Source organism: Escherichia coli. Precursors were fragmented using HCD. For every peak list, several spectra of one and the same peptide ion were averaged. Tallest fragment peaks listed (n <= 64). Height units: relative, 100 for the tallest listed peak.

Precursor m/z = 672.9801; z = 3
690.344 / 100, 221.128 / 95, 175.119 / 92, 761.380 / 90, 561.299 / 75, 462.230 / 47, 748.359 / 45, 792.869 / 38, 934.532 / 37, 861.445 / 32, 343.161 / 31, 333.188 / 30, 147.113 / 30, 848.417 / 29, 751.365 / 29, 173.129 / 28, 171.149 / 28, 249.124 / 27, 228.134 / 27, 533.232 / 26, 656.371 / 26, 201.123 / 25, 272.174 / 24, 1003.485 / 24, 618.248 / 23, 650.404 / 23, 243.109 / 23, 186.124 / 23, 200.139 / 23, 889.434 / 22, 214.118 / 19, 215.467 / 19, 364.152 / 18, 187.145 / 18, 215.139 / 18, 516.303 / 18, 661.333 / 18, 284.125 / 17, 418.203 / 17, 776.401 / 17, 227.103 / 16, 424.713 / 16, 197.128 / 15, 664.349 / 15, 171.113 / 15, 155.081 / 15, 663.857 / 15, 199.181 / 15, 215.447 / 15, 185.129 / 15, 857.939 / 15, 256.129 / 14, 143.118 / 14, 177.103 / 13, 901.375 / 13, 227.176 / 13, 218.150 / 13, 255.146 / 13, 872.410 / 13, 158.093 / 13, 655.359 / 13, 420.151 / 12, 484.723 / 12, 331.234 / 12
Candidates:
  TFDTH[Oxidation]PEGLNQAEVESAR [95%]
Cleavages seen: 12 of 17
Source protein: Magnesium-transporting ATPase, P-type 1 (mgtA, P0ABB8)
Location: 56-73
Organism: Escherichia coli
Residues whose order the peaks leave open: T1-F2, T4-H5, P6-G8, S16-A17
Peak identities: [(143.118, "internal GL-CO"), (158.093, "y1-NH3"), (171.113, "internal GL"), (175.119, "y1"), (200.139, "internal LN-CO"), (221.128, "a2"), (227.103, "internal PE"), (228.134, "internal LN"), (243.109, "internal NQ"), (249.124, "b2"), (284.125, "internal PEG"), (333.188, "y3"), (364.152, "b3"), (462.230, "y4"), (561.299, "y5"), (618.248, "b5"), (690.344, "y6"), (761.380, "y7"), (872.410, "y8-NH3"), (889.434, "y8"), (901.375, "b8"), (1003.485, "y9")]